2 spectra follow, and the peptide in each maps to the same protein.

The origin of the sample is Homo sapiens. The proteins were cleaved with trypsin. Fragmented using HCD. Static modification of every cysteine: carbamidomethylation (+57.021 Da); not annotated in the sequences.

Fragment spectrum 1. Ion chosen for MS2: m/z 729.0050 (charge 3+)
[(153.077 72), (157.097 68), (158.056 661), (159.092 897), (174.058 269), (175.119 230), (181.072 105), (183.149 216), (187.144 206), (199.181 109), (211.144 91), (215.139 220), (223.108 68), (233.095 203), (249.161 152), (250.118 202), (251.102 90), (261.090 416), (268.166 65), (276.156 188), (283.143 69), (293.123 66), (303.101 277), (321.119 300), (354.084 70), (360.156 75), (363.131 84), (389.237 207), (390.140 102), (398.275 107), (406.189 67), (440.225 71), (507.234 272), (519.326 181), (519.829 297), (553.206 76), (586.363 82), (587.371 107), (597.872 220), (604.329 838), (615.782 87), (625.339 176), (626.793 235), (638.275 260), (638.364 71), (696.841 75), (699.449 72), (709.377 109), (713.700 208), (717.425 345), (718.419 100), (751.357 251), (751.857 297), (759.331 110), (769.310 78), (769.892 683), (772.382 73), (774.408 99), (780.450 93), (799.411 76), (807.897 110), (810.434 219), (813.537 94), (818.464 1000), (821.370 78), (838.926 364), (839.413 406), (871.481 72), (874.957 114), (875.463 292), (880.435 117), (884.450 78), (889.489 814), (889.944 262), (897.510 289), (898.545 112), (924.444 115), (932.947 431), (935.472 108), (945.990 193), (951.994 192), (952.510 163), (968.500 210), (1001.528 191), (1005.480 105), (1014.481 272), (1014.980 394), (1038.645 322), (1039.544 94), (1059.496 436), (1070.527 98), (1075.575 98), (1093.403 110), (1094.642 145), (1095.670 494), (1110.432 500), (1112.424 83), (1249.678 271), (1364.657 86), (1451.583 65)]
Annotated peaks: {"y7": 818.464, "W immonium": 159.092, "y5": 604.329, "y8": 889.489, "b1": 158.056, "b8": 1110.432, "y15^2+": 932.947, "y16^2+ M+1": 1014.980, "b2": 321.119, "y12^2+ M+1": 751.857, "y16^2+": 1014.481, "y12^2+": 751.357, "y3": 389.237, "y2": 276.156, "y14-H2O^2+": 880.435, "y15-NH3^2+": 924.444, "y13^2+": 807.897, "b8-NH3": 1093.403, "y16-H2O^2+": 1005.480, "b3-H2O": 390.140, "y9": 1075.575, "y11": 1364.657, "b4-H2O": 553.206, "y8-H2O": 871.481, "a2": 293.123, "b11-NH3": 1451.583}
Match: (+43.01)-NYSYLHCEWATISQLEK
Estimated confidence: very high

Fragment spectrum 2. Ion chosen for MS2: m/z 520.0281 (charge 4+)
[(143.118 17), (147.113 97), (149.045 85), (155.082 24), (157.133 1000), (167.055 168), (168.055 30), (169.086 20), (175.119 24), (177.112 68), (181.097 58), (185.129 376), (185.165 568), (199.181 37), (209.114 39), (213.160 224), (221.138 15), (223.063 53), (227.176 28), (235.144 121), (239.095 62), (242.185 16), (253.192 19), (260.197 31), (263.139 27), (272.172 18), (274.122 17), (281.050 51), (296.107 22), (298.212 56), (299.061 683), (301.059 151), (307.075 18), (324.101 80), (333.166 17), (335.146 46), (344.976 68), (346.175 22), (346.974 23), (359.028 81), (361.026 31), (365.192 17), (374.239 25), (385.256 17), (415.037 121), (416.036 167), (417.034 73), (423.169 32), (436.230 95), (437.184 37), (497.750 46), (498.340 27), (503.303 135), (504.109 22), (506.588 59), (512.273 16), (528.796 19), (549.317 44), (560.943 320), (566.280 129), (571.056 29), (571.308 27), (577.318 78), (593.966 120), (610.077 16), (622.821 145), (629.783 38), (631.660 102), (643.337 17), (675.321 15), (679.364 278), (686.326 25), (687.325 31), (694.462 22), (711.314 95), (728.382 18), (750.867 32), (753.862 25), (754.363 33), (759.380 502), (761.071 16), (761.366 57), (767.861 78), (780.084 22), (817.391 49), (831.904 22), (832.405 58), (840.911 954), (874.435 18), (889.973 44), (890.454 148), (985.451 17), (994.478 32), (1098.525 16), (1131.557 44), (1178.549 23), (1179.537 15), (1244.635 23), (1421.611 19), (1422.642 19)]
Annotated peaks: {"a2": 157.133, "y13^2+": 840.911, "int(LV-CO)": 185.165, "y12^2+": 759.380, "b2": 185.129, "y13^3+": 560.943, "y11^2+": 679.364, "int(LV)": 213.160, "y10^2+": 622.821, "y9^2+": 566.280, "int(VY-CO)": 235.144, "y14^3+": 593.966, "y15^3+": 631.660, "y1": 147.113, "int(YC)": 324.101, "y12^3+": 506.588, "y13-NH3^2+": 832.405, "b3": 298.212, "y8^2+": 497.750, "y9": 1131.557, "int(IL-CO)": 199.181, "int(YCL)": 437.184, "int(VYC)": 423.169, "y12-NH3^2+": 750.867, "y2": 260.197, "int(IL)": 227.176, "int(VY)": 263.139, "y3": 374.239, "y10": 1244.635, "int(YC-CO)": 296.107, "y13-H2O^2+": 831.904, "int(CL)": 274.122, "y2-H2O": 242.185}
Match: AILVYCLLHYRGDENIK
Estimated confidence: very high

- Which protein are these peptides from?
  Chromodomain-helicase-DNA-binding protein 8 (CHD8, Q9HCK8).